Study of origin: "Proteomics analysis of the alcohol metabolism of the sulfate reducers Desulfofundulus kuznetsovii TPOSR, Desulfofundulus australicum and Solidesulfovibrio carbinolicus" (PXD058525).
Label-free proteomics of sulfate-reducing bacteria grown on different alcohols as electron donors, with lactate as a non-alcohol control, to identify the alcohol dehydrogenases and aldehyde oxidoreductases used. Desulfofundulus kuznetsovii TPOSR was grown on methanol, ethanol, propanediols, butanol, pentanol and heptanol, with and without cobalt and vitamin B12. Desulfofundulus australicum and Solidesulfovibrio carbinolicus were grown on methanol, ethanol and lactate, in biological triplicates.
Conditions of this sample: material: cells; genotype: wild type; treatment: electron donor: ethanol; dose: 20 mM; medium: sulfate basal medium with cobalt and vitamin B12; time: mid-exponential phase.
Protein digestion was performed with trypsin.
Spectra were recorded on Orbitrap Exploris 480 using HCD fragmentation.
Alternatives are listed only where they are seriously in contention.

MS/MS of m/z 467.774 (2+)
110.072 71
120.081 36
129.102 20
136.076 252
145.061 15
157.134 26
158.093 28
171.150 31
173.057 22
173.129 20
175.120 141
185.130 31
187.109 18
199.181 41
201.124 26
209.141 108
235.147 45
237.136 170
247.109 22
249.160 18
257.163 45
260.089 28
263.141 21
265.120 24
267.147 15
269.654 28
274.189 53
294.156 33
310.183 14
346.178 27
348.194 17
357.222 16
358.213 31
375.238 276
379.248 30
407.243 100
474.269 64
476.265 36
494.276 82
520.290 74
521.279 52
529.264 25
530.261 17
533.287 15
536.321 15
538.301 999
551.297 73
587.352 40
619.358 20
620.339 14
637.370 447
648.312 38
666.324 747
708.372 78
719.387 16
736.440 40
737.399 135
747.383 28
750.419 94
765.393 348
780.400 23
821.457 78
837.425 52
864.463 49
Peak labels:
136.076: immonium Y
157.134: a2
158.093: y1-NH3
175.120: y1
185.130: b2
348.194: b3
474.269: y4
587.352: y5
750.419: y6
821.457: y7
Proposed sequence: IAYLVAER
Match probability: 0.90
Modified residues: none | Formula: C43H71N11O12 | Calculated mass: 933.5284 Da | Backbone bonds with an ion: 5 of 7 | Stretches of unproven order: V5-E7
Further peaks fit a co-eluting peptide: HVGLSGDVVYTVR, 3+, precursor 467.92. Ions: b2 237.136, y2 274.189, b3 294.156, y3 375.238, b4 407.243, b5 494.276, y4 538.301, b6 551.297, y5 637.370, b7 666.324, y6 736.440, b8 765.393, b9 864.463